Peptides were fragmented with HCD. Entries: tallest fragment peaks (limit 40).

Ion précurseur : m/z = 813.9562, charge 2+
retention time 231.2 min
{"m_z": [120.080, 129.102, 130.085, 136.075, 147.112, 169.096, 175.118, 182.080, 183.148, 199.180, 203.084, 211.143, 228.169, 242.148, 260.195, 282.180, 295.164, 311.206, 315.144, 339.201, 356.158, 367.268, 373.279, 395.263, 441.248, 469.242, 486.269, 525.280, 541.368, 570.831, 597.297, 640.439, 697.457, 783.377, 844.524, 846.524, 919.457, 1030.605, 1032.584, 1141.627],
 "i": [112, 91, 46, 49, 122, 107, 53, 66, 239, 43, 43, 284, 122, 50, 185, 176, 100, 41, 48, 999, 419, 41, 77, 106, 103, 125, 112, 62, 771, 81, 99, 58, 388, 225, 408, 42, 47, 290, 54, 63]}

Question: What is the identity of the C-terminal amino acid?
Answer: Lysine, K.

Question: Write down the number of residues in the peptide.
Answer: Residue count: 14.

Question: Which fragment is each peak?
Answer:
m/z 339.201: internal-PLQ
m/z 541.368: y5+
m/z 356.158: b3+
m/z 844.524: y8+
m/z 697.457: y7+
m/z 1030.605: y9+
m/z 211.143: internal-PL
m/z 183.148: internal-PL-CO
m/z 783.377: b6+
m/z 260.195: y2+
m/z 282.180: internal-PAI
m/z 469.242: b4+
m/z 147.112: y1+
m/z 120.080: Imm-F
m/z 486.269: internal-FPLQ
m/z 169.096: internal-PA
m/z 395.263: internal-PAIL
m/z 441.248: a4+
m/z 597.297: b5+
m/z 129.102: y1-H2O+
m/z 373.279: y3+
m/z 1141.627: y10-NH3+
m/z 525.280: internal-PLQW
m/z 640.439: y6+
m/z 242.148: internal-LQ
m/z 315.144: internal-QW
m/z 130.085: y1-NH3+

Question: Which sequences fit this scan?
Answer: (-17.03)-QFPLQWFGVPAILK
Certainty: very strong, 99%

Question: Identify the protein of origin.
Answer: NAD(P)H dehydrogenase [quinone] 1 (NQO1, P15559), residues 101 to 114.

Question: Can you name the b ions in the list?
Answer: b3, b4, b5 and b6.

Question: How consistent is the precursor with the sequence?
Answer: The computed m/z is 813.9558; the error is therefore +0.5 ppm.